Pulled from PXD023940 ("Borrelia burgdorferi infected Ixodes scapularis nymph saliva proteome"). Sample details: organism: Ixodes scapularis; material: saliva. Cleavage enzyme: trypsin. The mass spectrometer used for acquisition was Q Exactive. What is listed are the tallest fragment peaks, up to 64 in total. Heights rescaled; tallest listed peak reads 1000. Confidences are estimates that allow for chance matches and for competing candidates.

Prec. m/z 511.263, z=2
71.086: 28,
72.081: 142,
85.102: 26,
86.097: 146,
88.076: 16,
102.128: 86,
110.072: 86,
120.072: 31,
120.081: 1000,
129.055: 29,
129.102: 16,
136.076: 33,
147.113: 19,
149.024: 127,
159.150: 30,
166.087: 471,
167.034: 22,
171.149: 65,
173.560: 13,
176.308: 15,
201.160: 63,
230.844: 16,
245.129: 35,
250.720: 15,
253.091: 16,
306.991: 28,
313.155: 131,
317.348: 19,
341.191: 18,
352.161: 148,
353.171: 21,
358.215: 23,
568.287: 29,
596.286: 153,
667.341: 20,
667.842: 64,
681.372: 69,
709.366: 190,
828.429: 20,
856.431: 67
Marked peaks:
mz,ion
166.09,y1 +F
313.16,y2 +F
352.16,b3 +VDH
596.29,b5 +PF
709.37,b6 +L
856.43,b7 +F
568.29,a5
681.37,a6
245.13,PF internal
253.09,DH internal
358.22,PFL internal
72.08,Imm-V
86.10,Imm-L/I
110.07,Imm-H
120.08,Imm-F
Best candidate: VDHPFLFF
Confidence: 85%
Other possibilities: VDHPFIFF [5%]
These differ only by I and L, which have the same mass.
Formula: C53H68N10O11; Cleavages seen: 4 of 7; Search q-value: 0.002; Measured neutral mass: 1020.511 Da; Cleavage: one end was not made by the enzyme; Order not shown by the fragments: V1-H3, P4-F5